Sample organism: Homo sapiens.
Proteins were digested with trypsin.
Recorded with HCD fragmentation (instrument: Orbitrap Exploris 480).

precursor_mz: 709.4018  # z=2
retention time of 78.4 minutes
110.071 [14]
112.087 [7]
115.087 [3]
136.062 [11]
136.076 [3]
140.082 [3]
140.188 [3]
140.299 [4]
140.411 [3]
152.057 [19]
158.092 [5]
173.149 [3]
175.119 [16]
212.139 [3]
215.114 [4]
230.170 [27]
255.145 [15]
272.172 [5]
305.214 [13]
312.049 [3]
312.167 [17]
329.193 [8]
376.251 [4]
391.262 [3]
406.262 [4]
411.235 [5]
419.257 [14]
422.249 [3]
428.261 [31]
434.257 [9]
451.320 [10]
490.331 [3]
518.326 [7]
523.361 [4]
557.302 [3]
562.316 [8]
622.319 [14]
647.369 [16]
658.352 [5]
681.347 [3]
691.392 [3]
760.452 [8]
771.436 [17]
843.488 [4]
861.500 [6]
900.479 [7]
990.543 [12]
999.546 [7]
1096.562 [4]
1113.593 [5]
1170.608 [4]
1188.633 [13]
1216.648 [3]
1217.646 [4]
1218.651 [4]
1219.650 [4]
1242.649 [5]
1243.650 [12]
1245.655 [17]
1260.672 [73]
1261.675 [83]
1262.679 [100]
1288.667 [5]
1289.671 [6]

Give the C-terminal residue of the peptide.
Residue: arginine (R).

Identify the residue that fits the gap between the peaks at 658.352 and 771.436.
The step is 113.084; leucine or isoleucine (L/I) has residue mass 113.084 and matches it.

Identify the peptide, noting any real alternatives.
[+304.2071]-NVELTEVGPR 99%

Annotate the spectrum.
175.119: y1
272.172: y2
329.193: y3
428.261: y4
557.302: y5
658.352: y6
771.436: y7
900.479: y8
999.546: y9
419.257: b1
518.326: b2
647.369: b3
760.452: b4
861.500: b5
990.543: b6
158.092: y1-NH3
255.145: y2-NH3
312.167: y3-NH3
411.235: y4-NH3
843.488: b5-H2O
391.262: a1
490.331: a2
112.087: imm(R-NH3)
305.214: cleaved tag

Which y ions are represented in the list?
y1, y2, y3, y4, y5, y6, y7, y8 and y9.

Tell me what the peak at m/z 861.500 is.
The identity of the m/z 861.500 peak is b5: the first 5 residues (NVELT), charge 1+.

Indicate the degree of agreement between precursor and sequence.
theoretical_mz=709.4021; error=-0.5 ppm.

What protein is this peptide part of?
U3 small nucleolar ribonucleoprotein protein IMP4 (IMP4, Q96G21), residues 241 to 250.